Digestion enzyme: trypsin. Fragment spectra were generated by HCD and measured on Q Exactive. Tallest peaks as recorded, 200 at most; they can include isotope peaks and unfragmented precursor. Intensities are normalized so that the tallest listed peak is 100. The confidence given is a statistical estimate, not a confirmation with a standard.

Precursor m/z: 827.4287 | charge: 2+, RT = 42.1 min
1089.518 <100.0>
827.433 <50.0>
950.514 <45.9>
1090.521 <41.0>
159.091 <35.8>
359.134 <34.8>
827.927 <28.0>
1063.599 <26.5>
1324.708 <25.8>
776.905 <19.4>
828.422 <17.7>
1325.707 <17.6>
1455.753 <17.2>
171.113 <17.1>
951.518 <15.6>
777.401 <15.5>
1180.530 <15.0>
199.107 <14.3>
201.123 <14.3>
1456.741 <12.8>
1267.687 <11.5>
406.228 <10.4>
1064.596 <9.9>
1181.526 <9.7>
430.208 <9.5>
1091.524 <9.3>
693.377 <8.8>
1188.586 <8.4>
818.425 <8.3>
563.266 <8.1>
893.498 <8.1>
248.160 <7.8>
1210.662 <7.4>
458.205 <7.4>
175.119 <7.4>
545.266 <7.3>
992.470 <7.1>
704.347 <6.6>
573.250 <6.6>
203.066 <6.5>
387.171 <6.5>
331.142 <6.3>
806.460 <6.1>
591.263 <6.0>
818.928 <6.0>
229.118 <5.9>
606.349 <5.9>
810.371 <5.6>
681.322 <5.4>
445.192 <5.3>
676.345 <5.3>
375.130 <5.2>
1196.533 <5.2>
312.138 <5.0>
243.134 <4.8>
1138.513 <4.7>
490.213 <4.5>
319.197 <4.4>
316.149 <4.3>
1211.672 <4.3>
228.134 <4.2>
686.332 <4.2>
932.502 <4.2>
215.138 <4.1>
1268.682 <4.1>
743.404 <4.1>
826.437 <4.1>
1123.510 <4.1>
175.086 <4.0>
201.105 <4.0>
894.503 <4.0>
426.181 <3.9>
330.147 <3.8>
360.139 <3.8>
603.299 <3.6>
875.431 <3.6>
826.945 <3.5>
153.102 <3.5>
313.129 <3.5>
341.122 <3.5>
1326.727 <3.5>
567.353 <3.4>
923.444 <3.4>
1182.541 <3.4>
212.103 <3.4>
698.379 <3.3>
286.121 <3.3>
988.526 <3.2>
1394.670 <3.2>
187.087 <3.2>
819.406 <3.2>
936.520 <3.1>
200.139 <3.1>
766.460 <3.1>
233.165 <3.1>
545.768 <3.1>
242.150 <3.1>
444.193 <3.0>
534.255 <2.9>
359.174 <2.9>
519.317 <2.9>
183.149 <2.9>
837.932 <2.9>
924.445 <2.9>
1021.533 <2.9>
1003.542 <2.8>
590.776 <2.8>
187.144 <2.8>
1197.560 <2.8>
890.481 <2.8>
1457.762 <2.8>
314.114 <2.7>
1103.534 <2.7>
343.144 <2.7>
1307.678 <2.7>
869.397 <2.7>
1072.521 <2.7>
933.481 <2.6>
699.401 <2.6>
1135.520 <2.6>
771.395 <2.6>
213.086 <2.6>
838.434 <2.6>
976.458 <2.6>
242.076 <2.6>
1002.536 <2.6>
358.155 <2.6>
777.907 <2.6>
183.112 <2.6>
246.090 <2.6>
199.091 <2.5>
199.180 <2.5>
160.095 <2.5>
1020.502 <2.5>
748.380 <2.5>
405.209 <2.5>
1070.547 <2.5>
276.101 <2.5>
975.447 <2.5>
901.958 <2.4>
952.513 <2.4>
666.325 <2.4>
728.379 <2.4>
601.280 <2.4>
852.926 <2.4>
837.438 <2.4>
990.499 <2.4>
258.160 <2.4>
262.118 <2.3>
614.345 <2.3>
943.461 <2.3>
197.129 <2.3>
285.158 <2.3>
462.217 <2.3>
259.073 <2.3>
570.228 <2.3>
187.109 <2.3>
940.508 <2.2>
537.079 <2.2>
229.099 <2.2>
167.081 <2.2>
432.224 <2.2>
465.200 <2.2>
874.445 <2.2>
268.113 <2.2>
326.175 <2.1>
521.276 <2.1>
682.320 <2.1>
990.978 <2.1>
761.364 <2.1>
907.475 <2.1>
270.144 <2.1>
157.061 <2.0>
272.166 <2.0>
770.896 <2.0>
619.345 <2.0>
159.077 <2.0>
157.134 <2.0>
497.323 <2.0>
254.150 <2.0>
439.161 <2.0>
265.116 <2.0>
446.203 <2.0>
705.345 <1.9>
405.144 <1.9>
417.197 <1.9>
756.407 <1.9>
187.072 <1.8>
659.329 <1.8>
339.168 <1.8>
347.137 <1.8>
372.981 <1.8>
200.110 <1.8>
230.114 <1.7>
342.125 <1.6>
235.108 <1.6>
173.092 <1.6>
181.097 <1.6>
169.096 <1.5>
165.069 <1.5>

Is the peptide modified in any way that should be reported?
Nope.

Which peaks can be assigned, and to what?
m/z 248.160: y_2
m/z 319.197: y_3
m/z 406.228: y_4
m/z 519.317: y_5
m/z 606.349: y_6
m/z 693.377: y_7
m/z 806.460: y_8
m/z 893.498: y_9
m/z 950.514: y_10
m/z 1063.599: y_11
m/z 1210.662: y_12
m/z 1267.687: y_13
m/z 1324.708: y_14
m/z 1455.753: y_15
m/z 728.379: y_15++
m/z 776.905: y_16++
m/z 199.107: b_2
m/z 330.147: b_3
m/z 387.171: b_4
m/z 444.193: b_5
m/z 591.263: b_6
m/z 704.347: b_7
m/z 761.364: b_8
m/z 676.345: y_7-NH3
m/z 932.502: y_10-H2O
m/z 933.481: y_10-NH3
m/z 1307.678: y_14-NH3
m/z 181.097: b_2-H2O
m/z 312.138: b_3-H2O
m/z 426.181: b_5-H2O
m/z 573.250: b_6-H2O
m/z 686.332: b_7-H2O
m/z 943.461: b_10-H2O
m/z 171.113: a_2
m/z 359.174: a_4
m/z 563.266: a_6
m/z 818.425: parent-H2O++
m/z 827.433: parent++
m/z 246.090: int. MGG
m/z 262.118: int. GGF
m/z 286.121: int. PMG
m/z 343.144: int. PMGG
m/z 490.213: int. PMGGF
m/z 603.299: int. PMGGFL
m/z 200.110: b_2 isotope
m/z 705.345: b_7 isotope
m/z 777.401: y_16++ isotope
m/z 777.907: y_16++ 2nd isotope
m/z 818.928: parent-H2O++ isotope
m/z 827.927: parent++ isotope
m/z 828.422: parent++ 2nd isotope
m/z 894.503: y_9 isotope
m/z 951.518: y_10 isotope
m/z 952.513: y_10 2nd isotope
m/z 1064.596: y_11 isotope
m/z 1211.672: y_12 isotope
m/z 1268.682: y_13 isotope
m/z 1325.707: y_14 isotope

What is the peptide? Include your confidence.
1) TPMGGFLGSLSSLSATK [0.99]

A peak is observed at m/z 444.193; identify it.
The signal at m/z 444.193 corresponds to b_5, namely the first 5 residues (TPMGG), charge 1+.

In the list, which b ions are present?
b2, b3, b4, b5, b6, b7 and b8.

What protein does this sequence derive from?
Acetyl-CoA acetyltransferase, cytosolic 1 isoform X1 (LOC104214082, A0A1U7VJH7, Nicotiana sylvestris), residues 22 to 38 (not unique: other genes encoding it, 4).

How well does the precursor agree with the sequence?
We calculate m/z 827.4295, so the error is -0.9 ppm.